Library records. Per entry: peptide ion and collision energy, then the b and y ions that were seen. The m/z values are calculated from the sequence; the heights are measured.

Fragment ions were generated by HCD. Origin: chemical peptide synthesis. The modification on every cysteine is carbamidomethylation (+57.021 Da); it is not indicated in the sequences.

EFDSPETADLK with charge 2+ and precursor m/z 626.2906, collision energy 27
147.113 6 y_1
260.197 18 y_2
277.118 9 b_2
375.224 8 y_3
387.206 41 y_7^2
392.145 4 b_3
430.722 11 y_8^2
446.261 9 y_4
479.177 2 b_4
488.235 1 y_9^2
547.309 17 y_5
561.769 1 y_10^2
576.230 1 b_5
676.351 10 y_6
705.273 1 b_6
773.404 100 y_7
806.320 1 b_7
860.436 23 y_8
877.357 1 b_8
975.463 38 y_9
992.384 1 b_9
1105.468 1 b_10
1122.531 1 y_10

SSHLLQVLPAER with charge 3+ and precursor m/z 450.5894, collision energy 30
175.119 9 y_1
236.629 12 y_4^2
269.653 1 b_5^2
293.171 1 y_5^2
304.162 1 y_2
312.130 5 b_3
333.682 5 b_6^2
375.199 5 y_3
383.216 2 b_7^2
425.214 9 b_4
472.251 100 y_4
538.298 9 b_5
585.336 7 y_5
666.357 25 b_6
684.404 3 y_6
765.425 21 b_7
878.509 1 b_8

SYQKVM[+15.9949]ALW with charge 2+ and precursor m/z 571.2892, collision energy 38
205.097 100 y_1
251.103 29 b_2
318.181 12 y_2
377.184 5 b_6^2
379.161 14 b_3
412.702 2 b_7^2
446.241 32 y_7^2
469.244 1 b_8^2
507.256 6 b_4
606.325 25 b_5
635.322 3 y_5
753.360 16 b_6
763.417 6 y_6
824.397 24 b_7
891.476 5 y_7
937.481 7 b_8

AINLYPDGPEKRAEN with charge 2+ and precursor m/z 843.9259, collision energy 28
133.061 1 y_1
185.128 4 b_2
299.171 43 b_3
412.255 37 b_4
450.730 2 y_8^2
489.242 2 y_4
508.244 1 y_9^2
556.770 17 y_10^2
575.319 13 b_5
617.337 4 y_5
638.302 11 y_11^2
677.859 1 b_12^2
694.844 5 y_12^2
713.378 1 b_13^2
751.865 13 y_13^2
777.899 5 b_14^2
787.398 3 b_7
808.407 1 y_14^2
843.432 14 y_7
844.420 100 b_8
900.453 29 y_8
1015.480 3 y_9
1070.515 1 b_10
1112.533 74 y_10
1275.596 12 y_11
1388.680 2 y_12
1502.723 1 y_13

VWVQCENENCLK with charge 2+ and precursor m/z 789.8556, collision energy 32
147.113 7 y_1
260.197 5 y_2
286.155 100 b_2
385.223 8 b_3
420.228 10 y_3
534.270 17 y_4
597.748 1 y_9^2
663.313 9 y_5
777.356 19 y_6
906.399 15 y_7
1066.429 47 y_8
1194.488 33 y_9
1293.556 40 y_10

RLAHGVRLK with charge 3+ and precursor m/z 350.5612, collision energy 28
147.113 8 y_1
239.648 50 b_4^2
268.159 13 b_5^2
270.192 7 b_2
341.230 100 b_3
355.227 18 y_6^2
395.743 10 b_7^2
515.366 9 y_4
572.388 91 y_5

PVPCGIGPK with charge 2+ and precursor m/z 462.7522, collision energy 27
147.113 2 y_1
197.128 32 b_2
244.166 1 y_2
301.187 2 y_3
364.692 43 y_7^2
414.226 2 y_8^2
471.293 2 y_5
624.317 1 b_6
631.323 2 y_6
728.376 100 y_7
827.444 2 y_8

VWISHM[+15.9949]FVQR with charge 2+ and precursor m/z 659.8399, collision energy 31
175.119 14 y_1
286.155 100 b_2
303.178 9 y_2
402.246 4 y_3
417.208 19 y_6^2
459.221 3 b_7^2
460.724 33 y_7^2
517.266 36 y_8^2
549.314 16 y_4
610.306 23 y_9^2
623.330 4 b_5
696.350 17 y_5
833.409 18 y_6
920.441 61 y_7
1016.502 3 b_8
1033.525 41 y_8

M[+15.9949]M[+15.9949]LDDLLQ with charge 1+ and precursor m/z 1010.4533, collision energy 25
147.076 8 y_1
260.160 6 y_2
295.078 20 b_2
408.162 20 b_3
523.189 23 b_4
638.216 64 b_5
716.383 13 y_6
751.300 100 b_6
864.384 84 b_7

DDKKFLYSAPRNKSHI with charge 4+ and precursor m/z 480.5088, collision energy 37
132.102 21 y_1
231.061 15 b_2
244.129 12 b_4^2
269.161 48 y_2
284.500 2 y_7^3
308.179 2 y_8^3
317.663 5 b_5^2
337.189 4 y_9^3
356.193 12 y_3
359.156 6 b_3
374.205 6 b_6^2
391.544 2 y_10^3
426.246 54 y_7^2
441.235 2 b_11^3
455.737 2 b_7^2
461.764 25 y_8^2
484.288 2 y_4
487.251 15 b_4
499.253 3 b_8^2
505.281 100 y_9^2
520.960 3 y_13^3
563.658 6 y_14^3
586.812 81 y_10^2
596.644 4 b_15^3
602.000 2 y_15^3
634.320 27 b_5
643.354 15 y_11^2
661.349 4 b_11^2
716.888 8 y_12^2
747.404 8 b_6
754.432 2 y_6
780.936 5 y_13^2
851.485 16 y_7
922.522 7 y_8
1009.554 12 y_9
1172.617 4 y_10

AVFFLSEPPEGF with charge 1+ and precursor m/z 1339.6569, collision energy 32
166.086 3 y_1
171.113 3 b_2
223.108 2 y_2
318.181 14 b_3
352.150 2 y_3
449.203 32 y_4
465.250 3 b_4
546.256 100 y_5
578.334 1 b_5
665.366 1 b_6

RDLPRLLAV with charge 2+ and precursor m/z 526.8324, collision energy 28
118.086 10 y_1
189.123 31 y_2
272.135 79 b_2
319.690 31 b_5^2
376.232 7 b_6^2
385.219 14 b_3
432.774 25 b_7^2
468.293 46 b_8^2
638.373 4 b_5
668.445 27 y_6
781.529 100 y_7
896.556 28 y_8